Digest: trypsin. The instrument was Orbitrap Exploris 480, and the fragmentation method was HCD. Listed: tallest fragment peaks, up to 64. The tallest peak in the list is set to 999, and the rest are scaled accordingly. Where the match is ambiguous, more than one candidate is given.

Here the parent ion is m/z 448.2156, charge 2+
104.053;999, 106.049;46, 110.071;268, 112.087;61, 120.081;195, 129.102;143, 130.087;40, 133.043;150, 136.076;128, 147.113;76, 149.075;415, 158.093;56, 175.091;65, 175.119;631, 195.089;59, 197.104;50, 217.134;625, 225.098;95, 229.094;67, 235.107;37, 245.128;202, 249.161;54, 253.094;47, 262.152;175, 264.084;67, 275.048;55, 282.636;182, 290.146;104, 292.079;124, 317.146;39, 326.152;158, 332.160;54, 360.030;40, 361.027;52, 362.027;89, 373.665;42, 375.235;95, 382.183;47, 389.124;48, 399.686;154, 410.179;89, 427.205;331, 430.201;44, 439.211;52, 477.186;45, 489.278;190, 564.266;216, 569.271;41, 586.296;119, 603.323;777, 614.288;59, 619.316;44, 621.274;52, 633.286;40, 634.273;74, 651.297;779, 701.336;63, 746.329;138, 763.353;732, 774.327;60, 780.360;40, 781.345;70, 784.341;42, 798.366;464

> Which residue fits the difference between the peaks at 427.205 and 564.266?
Peak-to-peak difference 137.061; matches histidine (H), residue mass 137.059.

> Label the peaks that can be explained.
175.119: y1
290.146: y2
427.205: y3
564.266: y4
282.636: y4^2
651.297: y5
326.152: y5^2
798.366: y6
399.686: y6^2
245.128: b2
332.160: b3
158.093: y1-17
410.179: y3-17
633.286: y5-18
634.273: y5-17
317.146: y5-18^2
780.360: y6-18
781.345: y6-17
217.134: a2
439.211: p-18^2
197.104: int(SH-28)
225.098: int(SH)
235.107: int(FS)
253.094: int(HD)
477.186: int(SHHD)
110.071: imm. H
112.087: imm. R-17
120.081: imm. F

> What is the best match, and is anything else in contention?
PFSHHDR
Assignment confidence: very likely
Alternatives: none

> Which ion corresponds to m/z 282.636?
At m/z 282.636: y4^2, corresponding to the last 4 residues (HHDR), charge 2+.

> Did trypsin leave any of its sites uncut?
None present.